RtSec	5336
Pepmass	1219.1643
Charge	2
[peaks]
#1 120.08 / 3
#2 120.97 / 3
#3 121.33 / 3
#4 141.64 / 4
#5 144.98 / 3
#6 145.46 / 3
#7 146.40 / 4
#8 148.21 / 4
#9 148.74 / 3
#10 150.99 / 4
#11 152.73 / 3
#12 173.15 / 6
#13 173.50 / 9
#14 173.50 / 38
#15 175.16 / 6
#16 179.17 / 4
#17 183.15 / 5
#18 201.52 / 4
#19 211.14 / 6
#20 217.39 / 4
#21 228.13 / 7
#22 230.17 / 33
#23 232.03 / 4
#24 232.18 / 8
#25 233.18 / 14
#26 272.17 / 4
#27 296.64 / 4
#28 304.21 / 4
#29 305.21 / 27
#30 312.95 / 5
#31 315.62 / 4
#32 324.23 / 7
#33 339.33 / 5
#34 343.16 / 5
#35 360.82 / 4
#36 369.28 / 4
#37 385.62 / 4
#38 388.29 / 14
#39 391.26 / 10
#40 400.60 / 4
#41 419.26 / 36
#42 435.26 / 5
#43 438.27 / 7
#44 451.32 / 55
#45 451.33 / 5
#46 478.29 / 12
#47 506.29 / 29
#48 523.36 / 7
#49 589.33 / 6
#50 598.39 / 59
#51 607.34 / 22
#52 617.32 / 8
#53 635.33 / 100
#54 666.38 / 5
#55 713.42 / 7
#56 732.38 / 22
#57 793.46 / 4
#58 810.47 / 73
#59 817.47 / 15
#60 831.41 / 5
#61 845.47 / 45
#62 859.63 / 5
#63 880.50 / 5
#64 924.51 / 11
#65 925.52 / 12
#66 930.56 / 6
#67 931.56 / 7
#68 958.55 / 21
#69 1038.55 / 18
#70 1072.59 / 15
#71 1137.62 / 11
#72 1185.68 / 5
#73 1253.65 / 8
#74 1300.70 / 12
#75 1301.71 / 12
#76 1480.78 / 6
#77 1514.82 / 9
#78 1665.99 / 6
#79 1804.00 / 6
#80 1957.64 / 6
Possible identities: {"(tmtpro)-NSEPLINLDVNNPDFK(tmtpro)": "firm"}
Mods: a TMTpro tag on the N-terminus and a TMTpro tag on K16
Mass error: -0.2 ppm
Intensity explained: 70%
Residues the ladder does not order: none
Labelled peaks:
mz,ion
120.08,imm. F
183.15,internal-PL-CO
211.14,internal-PL
228.13,internal-IN
305.21,cleaved tag
324.23,internal-PLI
343.16,internal-NLD
391.26,a(1)
419.26,b(1)
438.27,internal-PLIN
451.32,y(1)
478.29,a(2)
506.29,b(2)
598.39,y(2)
607.34,a(3)
617.32,b(3)-H2O
635.33,b(3)
666.38,internal-PLINLD
713.42,y(3)
732.38,b(4)
810.47,y(4)
817.47,a(5)
845.47,b(5)
924.51,y(5)
925.52,y(5) 13C
930.56,a(6)
931.56,a(6) 13C
958.55,b(6)
1038.55,y(6)
1072.59,b(7)
1137.62,y(7)
1185.68,b(8)
1300.70,b(9)
1301.71,b(9) 13C

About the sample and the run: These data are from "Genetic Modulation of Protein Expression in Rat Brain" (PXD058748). The origin of the sample is Rattus norvegicus. The digesting enzyme was trypsin. For these measurements the instrument was Orbitrap Fusion and fragmentation was done by HCD.